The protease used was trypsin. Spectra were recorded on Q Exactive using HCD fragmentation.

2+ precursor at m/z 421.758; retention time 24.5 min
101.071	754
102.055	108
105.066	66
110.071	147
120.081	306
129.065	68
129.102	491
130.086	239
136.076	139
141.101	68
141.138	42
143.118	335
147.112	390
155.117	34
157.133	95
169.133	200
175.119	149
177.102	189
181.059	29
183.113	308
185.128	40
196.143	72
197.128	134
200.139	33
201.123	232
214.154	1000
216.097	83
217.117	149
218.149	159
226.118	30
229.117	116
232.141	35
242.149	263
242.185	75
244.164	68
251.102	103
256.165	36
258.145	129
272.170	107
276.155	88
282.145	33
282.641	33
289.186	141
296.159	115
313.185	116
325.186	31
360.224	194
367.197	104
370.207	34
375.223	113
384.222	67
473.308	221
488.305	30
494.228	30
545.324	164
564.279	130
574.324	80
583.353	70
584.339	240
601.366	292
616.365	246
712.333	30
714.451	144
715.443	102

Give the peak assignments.
y1 +K 147.112
y2 +A 218.149
y3 +A 289.186
y4 +A 360.224
y5 +I 473.308
y6 +Q 601.366
y7 +L 714.451
b1 +(+57.02)-A 129.065
b2 +L 242.149
b3 +Q 370.207
y1-H2O 129.102
y1-NH3 130.086
y2-H2O 200.139
y2-NH3 201.123
y6-NH3 584.339
a1 101.071
a2 214.154
int. IA-CO 157.133
int. IA 185.128
int. IAA 256.165
int. QIA 313.185
int. QIAA 384.222

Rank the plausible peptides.
(+57.02)-ALQIAAAK
Est. probability: 85%
Other contenders: none found

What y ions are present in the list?
y1, y2, y3, y4, y5, y6 and y7.